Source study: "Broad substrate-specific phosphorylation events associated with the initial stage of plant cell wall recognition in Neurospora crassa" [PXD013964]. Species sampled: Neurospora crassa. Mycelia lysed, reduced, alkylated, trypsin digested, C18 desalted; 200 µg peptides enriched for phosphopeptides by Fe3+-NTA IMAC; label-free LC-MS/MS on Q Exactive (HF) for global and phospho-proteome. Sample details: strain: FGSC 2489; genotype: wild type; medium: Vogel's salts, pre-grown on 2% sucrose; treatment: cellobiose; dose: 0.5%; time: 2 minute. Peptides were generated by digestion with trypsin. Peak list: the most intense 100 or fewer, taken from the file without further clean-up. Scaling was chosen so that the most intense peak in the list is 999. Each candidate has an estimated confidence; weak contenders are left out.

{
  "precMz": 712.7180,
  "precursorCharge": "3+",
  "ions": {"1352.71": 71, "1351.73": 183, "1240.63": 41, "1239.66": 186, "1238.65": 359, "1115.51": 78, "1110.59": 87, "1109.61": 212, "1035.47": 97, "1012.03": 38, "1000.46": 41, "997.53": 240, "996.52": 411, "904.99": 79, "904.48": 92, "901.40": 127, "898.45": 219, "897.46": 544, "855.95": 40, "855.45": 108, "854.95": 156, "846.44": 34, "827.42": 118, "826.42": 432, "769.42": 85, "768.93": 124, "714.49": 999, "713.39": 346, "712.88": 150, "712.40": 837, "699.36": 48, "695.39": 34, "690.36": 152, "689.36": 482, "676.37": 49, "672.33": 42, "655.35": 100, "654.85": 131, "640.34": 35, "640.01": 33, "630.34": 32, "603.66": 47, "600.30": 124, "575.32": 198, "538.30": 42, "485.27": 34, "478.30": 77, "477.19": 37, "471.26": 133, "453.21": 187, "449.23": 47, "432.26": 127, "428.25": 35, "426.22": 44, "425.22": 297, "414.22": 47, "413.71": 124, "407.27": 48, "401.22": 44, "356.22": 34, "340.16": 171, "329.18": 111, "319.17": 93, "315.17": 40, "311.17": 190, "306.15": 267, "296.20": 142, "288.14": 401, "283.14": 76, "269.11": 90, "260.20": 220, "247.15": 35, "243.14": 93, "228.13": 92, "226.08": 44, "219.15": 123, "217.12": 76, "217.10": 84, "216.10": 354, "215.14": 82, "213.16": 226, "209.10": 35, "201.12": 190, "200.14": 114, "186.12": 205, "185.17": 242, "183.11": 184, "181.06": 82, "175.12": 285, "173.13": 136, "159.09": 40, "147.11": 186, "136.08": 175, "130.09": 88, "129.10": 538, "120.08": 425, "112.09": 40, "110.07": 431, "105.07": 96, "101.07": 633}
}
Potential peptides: {"ISQVGDGKIEIVAHNE[Methyl]LSGR": "90%"}
Modified residues: methylation on E16 | Molecular formula: C91H154N28O31 | Mass error: -0.6 ppm | Explained intensity: 44% | Cleavages seen: 17 of 19 | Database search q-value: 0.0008 | Protein's organism: Neurospora crassa | Neutral mass: 2135.132 Da | Residues whose order the peaks leave open: G7-K8, S18-G19
Fragment annotation: y1 (175.12), y3 (319.17), y4 (432.26), y5 (575.32), y6 (689.36), y7 (826.42), y7(2+) (413.71), y8 (897.46), y8(2+) (449.23), y9 (996.52), y10 (1109.61), y11 (1238.65), y12 (1351.73), y12(2+) (676.37), y14(2+) (768.93), y16(2+) (854.95), y17(2+) (904.48), y19(2+) (1012.03), b2 (201.12), b3 (329.18), b4 (428.25), b5 (485.27), b6 (600.30), y6-NH3 (672.33), y16-NH3(2+) (846.44), b2-H2O (183.11), b3-H2O (311.17), a2 (173.13), int(SQV) (315.17), Imm-Q (101.07), Imm-H (110.07), Imm-R-NH3 (112.09), y7(2+)+i (414.22), y6+i (690.36), y14(2+)+i (769.42), y7+i (827.42), y16(2+)+i (855.45), y16(2+)+2i (855.95), y8+i (898.45), y17(2+)+i (904.99), y9+i (997.53)